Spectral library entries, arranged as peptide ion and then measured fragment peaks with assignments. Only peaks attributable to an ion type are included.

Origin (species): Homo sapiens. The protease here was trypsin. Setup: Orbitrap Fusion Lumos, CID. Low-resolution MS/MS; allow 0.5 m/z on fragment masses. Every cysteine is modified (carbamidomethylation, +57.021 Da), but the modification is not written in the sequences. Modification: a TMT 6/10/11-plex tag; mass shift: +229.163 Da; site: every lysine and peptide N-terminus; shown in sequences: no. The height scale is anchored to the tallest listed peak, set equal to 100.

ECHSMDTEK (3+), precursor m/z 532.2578
```text
m/z: 358.21 | I: 10.0 "y1-H2O"
m/z: 359.22 | I: 14.3 "b1"
m/z: 360.19 | I: 3.7 "b1 M+1"
m/z: 363.22 | I: 13.6 "b4-H2O++"
m/z: 372.20 | I: 36.5 "b4++"
m/z: 376.31 | I: 17.3 "y1"
m/z: 429.00 | I: 11.6 "b5-H2O++"
m/z: 486.39 | I: 9.9 "b6-H2O++"
m/z: 488.38 | I: 16.3 "y2-NH3"
m/z: 495.21 | I: 48.9 "b6++"
m/z: 505.32 | I: 18.4 "y2"
m/z: 519.31 | I: 5.7 "b2"
m/z: 526.28 | I: 100.0 "precursor-H2O+++"
m/z: 601.31 | I: 8.0 "b8-H2O++"
m/z: 606.36 | I: 26.9 "y3"
m/z: 628.31 | I: 3.0 "a3"
m/z: 656.35 | I: 14.1 "b3"
m/z: 721.42 | I: 23.3 "y4"
m/z: 722.55 | I: 3.4 "y4 M+1"
m/z: 743.37 | I: 3.6 "b4"
m/z: 852.53 | I: 15.6 "y5"
m/z: 939.50 | I: 3.8 "y6"
```
Chance of being right: 0.99